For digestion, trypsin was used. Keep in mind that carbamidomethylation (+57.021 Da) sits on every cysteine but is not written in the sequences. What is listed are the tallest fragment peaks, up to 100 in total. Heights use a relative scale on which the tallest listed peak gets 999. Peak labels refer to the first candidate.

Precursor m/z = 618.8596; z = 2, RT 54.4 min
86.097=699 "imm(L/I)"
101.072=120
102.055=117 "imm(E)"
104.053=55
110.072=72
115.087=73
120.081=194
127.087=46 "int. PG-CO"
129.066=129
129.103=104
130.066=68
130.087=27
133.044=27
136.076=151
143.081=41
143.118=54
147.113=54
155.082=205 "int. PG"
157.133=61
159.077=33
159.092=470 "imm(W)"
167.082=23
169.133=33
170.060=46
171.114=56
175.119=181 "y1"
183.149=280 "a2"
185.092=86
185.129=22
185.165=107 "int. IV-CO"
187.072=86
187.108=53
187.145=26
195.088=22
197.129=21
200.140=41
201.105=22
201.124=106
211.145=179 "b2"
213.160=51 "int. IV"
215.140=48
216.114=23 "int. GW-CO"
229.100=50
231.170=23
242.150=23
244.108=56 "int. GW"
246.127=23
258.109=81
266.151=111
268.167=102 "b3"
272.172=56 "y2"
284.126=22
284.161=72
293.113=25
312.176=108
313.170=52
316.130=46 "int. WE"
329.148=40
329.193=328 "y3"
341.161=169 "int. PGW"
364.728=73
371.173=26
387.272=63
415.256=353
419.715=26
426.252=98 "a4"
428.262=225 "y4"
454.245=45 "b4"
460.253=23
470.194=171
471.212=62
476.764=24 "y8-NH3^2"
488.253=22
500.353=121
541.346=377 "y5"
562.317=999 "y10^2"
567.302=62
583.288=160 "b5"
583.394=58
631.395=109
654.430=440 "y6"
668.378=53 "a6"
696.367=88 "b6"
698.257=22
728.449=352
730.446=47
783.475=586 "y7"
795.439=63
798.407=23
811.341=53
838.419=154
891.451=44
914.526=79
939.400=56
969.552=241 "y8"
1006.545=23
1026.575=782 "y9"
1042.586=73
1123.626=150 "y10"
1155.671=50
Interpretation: LPGWEIIVGPR
Certainty: secure, 99%
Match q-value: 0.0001
Neutral mass: 1235.705 Da
Residues the ladder does not order: none